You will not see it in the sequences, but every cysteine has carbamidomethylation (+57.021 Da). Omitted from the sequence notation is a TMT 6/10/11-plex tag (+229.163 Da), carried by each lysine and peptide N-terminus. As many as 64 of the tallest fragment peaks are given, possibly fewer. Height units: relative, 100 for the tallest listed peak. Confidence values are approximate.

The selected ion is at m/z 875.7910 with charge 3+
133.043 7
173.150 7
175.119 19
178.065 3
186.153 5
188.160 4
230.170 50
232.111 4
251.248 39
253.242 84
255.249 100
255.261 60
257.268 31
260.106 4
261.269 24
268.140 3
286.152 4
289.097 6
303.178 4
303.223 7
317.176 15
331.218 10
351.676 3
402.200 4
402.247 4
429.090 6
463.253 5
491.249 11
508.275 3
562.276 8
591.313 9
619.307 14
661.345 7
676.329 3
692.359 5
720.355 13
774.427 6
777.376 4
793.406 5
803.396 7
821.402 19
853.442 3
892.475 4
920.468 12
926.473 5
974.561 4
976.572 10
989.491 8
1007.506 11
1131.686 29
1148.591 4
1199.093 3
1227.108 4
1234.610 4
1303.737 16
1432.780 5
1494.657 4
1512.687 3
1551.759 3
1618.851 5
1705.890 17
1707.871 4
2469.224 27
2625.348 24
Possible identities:
  TCQTTVSWEGDKLVCVQR (0.99)
Modified residues: only the fixed ones; Monoisotopic mass: 2624.3456 Da; Explained intensity: 42%; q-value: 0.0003; Protein's organism: Cyprinodon variegatus; Order taken from the database: G10-D11
Identified fragments: 230.170 is tag ion | 1131.686 is y_7 | 2625.348 is prec | 821.402 is b_5 | 175.119 is y_1 | 1705.890 is y_12 | 1303.737 is y_9 | 619.307 is b_3 | 720.355 is b_4 | 920.468 is b_6 | 1007.506 is b_7 | 491.249 is b_2 | 331.218 is b_1 | 591.313 is a_3 | 562.276 is y_4 | 989.491 is b_7-H2O | 661.345 is y_5 | 303.223 is a_1 | 133.043 is Imm-C(cam) | 803.396 is b_5-H2O | 774.427 is y_6 | 793.406 is a_5 | 463.253 is a_2 | 692.359 is a_4 | 1432.780 is y_10 | 1618.851 is y_11 | 926.473 is b_12(2+) | 286.152 is y_2-NH3 | 892.475 is a_6 | 303.178 is y_2 | 402.247 is y_3 | 853.442 is y_12(2+)

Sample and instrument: The sample was prepared from Cyprinodon variegatus. Experimental condition: run type: fraction series; material: liver; sex: male; TMT mix: 5 ethinyl estradiol 100 ng/L pools and 5 solvent control (DMSO) pools; time: 7 days exposure. Protease: trypsin. MS/MS acquired on LTQ Orbitrap Elite.